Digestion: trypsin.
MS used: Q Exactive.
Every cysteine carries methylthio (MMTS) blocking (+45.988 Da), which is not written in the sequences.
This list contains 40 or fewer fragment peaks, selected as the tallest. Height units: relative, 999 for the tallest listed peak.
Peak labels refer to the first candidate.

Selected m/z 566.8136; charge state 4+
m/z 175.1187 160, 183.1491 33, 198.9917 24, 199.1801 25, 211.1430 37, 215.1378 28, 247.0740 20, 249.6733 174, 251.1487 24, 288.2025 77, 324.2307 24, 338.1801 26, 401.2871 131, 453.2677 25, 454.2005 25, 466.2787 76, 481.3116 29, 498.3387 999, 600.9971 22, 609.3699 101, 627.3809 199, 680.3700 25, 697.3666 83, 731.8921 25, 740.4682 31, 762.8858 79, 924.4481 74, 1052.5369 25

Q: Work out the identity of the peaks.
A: 175.1187 -> y1; 183.1491 -> internal PL-CO; 211.1430 -> internal PL; 247.0740 -> internal DM; 249.6733 -> y4++; 251.1487 -> internal HI; 288.2025 -> y2; 338.1801 -> internal SHI; 401.2871 -> y3; 453.2677 -> internal LEPL; 466.2787 -> b4; 481.3116 -> y4-NH3; 498.3387 -> y4; 609.3699 -> y5-H2O; 627.3809 -> y5; 680.3700 -> b6; 697.3666 -> b12++; 740.4682 -> y6; 762.8858 -> b13++; 924.4481 -> b8; 1052.5369 -> b9

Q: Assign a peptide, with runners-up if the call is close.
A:
* KSHIVDEDKLLDMLEPLLR [0.99]

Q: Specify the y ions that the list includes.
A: y1, y2, y3, y4, y5 and y6.

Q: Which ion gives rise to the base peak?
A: The ion y4 accounts for m/z 498.3387: the last 4 residues (PLLR), charge 1+.